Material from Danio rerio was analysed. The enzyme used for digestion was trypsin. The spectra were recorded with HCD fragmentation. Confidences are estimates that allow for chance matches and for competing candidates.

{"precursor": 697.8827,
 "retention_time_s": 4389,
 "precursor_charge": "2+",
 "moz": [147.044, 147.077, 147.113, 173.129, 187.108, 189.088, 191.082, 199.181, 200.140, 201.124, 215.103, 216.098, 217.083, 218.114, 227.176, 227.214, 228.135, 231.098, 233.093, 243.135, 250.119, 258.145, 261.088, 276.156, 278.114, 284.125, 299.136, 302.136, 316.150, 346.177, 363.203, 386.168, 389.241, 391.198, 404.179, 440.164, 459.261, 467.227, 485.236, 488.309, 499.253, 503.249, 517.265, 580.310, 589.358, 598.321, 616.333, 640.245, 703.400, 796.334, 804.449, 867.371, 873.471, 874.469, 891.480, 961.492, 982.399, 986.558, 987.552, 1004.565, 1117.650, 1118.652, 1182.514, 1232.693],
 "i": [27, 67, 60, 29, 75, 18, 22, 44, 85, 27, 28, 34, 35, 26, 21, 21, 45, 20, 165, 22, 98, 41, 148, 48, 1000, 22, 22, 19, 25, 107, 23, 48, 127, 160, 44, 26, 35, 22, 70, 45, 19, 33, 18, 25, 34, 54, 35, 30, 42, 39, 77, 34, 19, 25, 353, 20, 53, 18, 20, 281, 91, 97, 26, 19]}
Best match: YNILSTNTVLEK
Probability correct: 99%
PTMs: none
Formula: C62H103N15O21
Calculated mass: 1393.7453 Da
Share of listed intensity explained: 70%
Backbone bonds with an ion: 10 of 11
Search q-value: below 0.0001
From protein: Heterogeneous nuclear ribonucleoprotein U (hnrnpub, Q5RHQ7)
Position in protein: 442-453
Species: Danio rerio
Precursor neutral mass: 1393.751 Da
Order taken from the database: Y1-N2
Peak annotations:
- 147.113: y1 +K
- 276.156: y2 +E
- 389.241: y3 +L
- 488.309: y4 +V
- 589.358: y5 +T
- 703.400: y6 +N
- 804.449: y7 +T
- 891.480: y8 +S
- 1004.565: y9 +L
- 1117.650: y10 +I
- 278.114: b2 +YN
- 391.198: b3 +I
- 258.145: y2-H2O
- 873.471: y8-H2O
- 986.558: y9-H2O
- 261.088: b2-NH3
- 250.119: a2
- 363.203: a3
- 173.129: internal LS-CO
- 189.088: internal ST
- 199.181: internal IL-CO
- 200.140: internal NI-CO
- 201.124: internal LS
- 216.098: internal TN
- 227.176: internal IL
- 228.135: internal NI
- 243.135: internal LE
- 404.179: internal STNT
- 1118.652: y10 13C